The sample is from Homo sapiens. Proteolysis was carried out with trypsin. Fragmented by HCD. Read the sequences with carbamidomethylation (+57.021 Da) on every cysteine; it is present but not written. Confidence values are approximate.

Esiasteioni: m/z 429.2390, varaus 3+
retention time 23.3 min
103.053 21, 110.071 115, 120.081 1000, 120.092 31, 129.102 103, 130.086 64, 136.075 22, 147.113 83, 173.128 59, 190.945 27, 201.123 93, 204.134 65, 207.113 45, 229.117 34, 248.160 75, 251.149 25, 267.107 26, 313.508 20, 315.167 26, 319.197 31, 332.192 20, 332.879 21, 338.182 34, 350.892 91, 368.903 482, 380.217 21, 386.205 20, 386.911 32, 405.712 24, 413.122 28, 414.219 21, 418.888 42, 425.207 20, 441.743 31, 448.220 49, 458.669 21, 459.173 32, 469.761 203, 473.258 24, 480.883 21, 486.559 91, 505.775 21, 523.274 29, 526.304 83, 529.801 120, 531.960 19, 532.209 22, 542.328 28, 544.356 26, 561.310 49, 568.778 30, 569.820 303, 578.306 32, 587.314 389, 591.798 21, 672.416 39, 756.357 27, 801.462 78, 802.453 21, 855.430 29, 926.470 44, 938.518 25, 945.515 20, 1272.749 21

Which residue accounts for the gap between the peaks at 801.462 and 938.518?
The gap comes to 137.056. The residue that fits is histidine (H), residue mass 137.059.

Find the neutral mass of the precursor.
The neutral mass is 1284.695 Da, from (m/z − 1.00728) × 3.

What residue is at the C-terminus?
K (lysine).

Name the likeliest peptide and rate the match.
FSLHEQQRLK [99%]

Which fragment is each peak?
110.071 [Imm-H], 120.081 [Imm-F], 129.102 [y1-H2O+], 130.086 [y1-NH3+], 147.113 [y1+], 173.128 [int. SL-CO], 201.123 [int. SL], 207.113 [a2+], 251.149 [int. LH], 267.107 [int. HE], 313.508 [y7+++], 338.182 [int. SLH], 380.217 [y9+++], 469.761 [y7++], 526.304 [y8++], 544.356 [y4+], 561.310 [y9-NH3++], 569.820 [y9++], 672.416 [y5+], 801.462 [y6+], 938.518 [y7+]